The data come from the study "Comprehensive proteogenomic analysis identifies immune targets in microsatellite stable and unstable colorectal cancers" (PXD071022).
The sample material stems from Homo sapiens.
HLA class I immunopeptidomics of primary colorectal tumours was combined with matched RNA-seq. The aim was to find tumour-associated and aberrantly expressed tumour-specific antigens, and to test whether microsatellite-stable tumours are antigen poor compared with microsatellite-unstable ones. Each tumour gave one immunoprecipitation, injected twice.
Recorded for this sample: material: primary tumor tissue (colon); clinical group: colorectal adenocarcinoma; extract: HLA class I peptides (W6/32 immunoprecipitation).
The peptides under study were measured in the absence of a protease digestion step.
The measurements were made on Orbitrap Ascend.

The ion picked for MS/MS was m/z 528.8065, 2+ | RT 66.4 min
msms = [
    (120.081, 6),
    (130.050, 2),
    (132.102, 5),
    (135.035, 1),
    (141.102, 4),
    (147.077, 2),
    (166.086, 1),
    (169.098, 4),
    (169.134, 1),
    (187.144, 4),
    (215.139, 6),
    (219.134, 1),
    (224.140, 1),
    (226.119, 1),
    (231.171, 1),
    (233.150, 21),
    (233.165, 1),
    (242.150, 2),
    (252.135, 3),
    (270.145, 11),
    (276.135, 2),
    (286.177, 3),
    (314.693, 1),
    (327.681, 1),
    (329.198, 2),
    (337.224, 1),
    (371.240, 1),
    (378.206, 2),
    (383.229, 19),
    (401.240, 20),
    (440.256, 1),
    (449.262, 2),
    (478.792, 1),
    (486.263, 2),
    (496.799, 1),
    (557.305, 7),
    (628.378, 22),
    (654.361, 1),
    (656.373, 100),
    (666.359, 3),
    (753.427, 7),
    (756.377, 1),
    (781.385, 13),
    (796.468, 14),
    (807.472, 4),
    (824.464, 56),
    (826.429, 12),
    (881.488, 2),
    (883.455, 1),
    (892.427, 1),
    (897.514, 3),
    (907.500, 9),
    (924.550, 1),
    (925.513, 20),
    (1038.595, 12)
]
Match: TLRDAVPATL (0.99)
Mods: none
Molecular formula: C46H81N13O15
Mass error: +0.9 ppm
Intensity explained: 80%
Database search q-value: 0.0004
Source protein: Ribonuclease H2 subunit C (RNASEH2C, Q8TDP1)
Location: 20-29
Protein's organism: Homo sapiens
Measured neutral mass: 1055.598 Da
Residues whose order the peaks leave open: T1-L2
What each peak is: 132.10: y1, 141.10: int(PA-CO), 169.10: int(PA), 187.14: a2, 215.14: b2, 233.15: y2, 252.14: int(PAT-H2O), 270.15: int(PAT), 286.18: y3-H2O, 371.24: b3, 383.23: y4-H2O, 401.24: y4, 486.26: b4, 557.31: b5, 628.38: a6, 656.37: b6, 753.43: b7, 796.47: a8, 824.46: b8, 897.51: a9, 907.50: b9-H2O, 925.51: b9